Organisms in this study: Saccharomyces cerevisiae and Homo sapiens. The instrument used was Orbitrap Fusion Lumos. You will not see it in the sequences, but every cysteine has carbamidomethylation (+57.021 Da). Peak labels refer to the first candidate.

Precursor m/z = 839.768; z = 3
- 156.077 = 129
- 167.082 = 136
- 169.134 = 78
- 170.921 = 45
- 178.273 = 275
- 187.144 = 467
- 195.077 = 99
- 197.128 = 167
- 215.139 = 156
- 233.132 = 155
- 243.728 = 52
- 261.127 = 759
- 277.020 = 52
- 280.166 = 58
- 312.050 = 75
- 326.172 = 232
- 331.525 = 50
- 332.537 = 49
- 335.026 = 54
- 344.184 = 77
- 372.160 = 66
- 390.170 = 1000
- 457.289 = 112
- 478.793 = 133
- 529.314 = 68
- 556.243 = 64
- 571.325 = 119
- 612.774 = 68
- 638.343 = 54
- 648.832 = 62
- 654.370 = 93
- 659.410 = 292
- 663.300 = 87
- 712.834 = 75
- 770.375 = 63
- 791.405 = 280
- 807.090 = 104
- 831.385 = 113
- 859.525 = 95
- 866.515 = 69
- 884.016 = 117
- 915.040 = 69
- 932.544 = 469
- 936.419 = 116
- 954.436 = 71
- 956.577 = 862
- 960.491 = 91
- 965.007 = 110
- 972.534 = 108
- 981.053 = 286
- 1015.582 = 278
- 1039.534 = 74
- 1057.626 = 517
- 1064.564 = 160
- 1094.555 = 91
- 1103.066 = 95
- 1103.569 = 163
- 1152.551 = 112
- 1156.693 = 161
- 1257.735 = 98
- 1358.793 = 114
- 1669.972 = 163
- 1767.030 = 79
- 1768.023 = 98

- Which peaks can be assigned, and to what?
  659.410 y6; 859.525 y8 +SL; 956.577 y9 +P; 478.793 y9++; 1057.626 y10 +T; 529.314 y10++; 1156.693 y11 +V; 1257.735 y12 +T; 1358.793 y13 +T; 1669.972 y16 +PLT; 1767.030 y17 +P; 884.016 y17++; 932.544 y18++ +P; 1064.564 y20++ +PS[+79.9663]; 261.127 b2 +M[+15.9949]L; 390.170 b3 +E; 1015.582 y20-H3PO4++; 197.128 b2-CH4SO; 326.172 b3-CH4SO; 372.160 b3-H2O; 556.243 b5-H3PO4; 960.491 b9-H3PO4; 233.132 a2; 187.144 internal LT-CO; 215.139 internal LT; 1768.023 y17 13C

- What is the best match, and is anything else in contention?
  M[+15.9949]LEPS[+79.9663]PPPLTTTVTPSLPSSLKK, probability 99%

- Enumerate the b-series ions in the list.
  b2 and b3.

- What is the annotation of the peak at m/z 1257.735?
  m/z 1257.735 is y12: the last 12 residues (TVTPSLPSSLKK), charge 1+.

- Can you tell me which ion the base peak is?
  m/z 390.170 = b3; the first 3 residues (MLE), charge 1+.

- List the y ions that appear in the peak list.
  y6, y8, y9, y10, y11, y12, y13, y16, y17, y18 and y20.